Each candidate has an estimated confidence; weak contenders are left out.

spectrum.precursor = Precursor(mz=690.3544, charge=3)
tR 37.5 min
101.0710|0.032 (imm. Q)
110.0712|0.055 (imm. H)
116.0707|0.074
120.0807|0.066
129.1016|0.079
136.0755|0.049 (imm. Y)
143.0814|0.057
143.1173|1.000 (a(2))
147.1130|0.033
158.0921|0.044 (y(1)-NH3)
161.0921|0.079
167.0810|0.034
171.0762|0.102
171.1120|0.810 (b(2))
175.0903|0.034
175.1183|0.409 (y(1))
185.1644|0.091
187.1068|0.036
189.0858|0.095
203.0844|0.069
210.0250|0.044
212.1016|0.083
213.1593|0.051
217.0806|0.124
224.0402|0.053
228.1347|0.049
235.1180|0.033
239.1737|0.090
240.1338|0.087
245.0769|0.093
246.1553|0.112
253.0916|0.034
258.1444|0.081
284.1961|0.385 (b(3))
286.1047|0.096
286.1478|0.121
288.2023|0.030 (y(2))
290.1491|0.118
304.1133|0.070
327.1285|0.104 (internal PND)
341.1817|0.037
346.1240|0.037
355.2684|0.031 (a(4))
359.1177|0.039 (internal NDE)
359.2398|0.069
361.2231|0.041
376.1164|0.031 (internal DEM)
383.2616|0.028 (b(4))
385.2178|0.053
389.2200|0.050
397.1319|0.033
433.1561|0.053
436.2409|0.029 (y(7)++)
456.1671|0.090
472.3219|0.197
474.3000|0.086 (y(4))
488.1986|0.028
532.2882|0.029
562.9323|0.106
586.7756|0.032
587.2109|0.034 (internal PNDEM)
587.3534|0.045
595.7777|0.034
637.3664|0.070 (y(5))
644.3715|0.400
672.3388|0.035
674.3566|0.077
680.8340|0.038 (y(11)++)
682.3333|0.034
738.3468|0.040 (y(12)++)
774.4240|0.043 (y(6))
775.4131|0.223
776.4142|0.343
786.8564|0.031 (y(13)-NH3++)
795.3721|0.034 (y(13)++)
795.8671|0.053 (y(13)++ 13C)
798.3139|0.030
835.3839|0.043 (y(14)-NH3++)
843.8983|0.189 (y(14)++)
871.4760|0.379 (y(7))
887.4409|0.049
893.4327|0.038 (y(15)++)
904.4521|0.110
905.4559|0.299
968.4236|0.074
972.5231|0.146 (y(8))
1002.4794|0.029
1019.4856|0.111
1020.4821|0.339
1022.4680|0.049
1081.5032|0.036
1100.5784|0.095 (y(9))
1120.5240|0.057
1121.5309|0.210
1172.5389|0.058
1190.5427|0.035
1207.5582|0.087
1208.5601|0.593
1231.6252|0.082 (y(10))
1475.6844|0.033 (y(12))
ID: AVIVPNDEMQTPHYSVLR
Reliability: 99%
PTMs: none; Monoisotopic mass: 2068.0412 Da; Precursor error: +0.1 ppm; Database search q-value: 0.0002; Neutral mass: 2068.041 Da
Probable second peptide in the scan: AVSTDEMGDIIAR (2+), giving 246.16: y(2); 258.14: b(3); 359.24: y(3); 472.32: y(4); 587.35: y(5); 644.37: y(6); 775.41: y(7); 904.45: y(8); 1019.49: y(9); 1120.52: y(10); 1207.56: y(11)

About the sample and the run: The proteins underwent trypsin digestion. MS instrument: Q Exactive HF.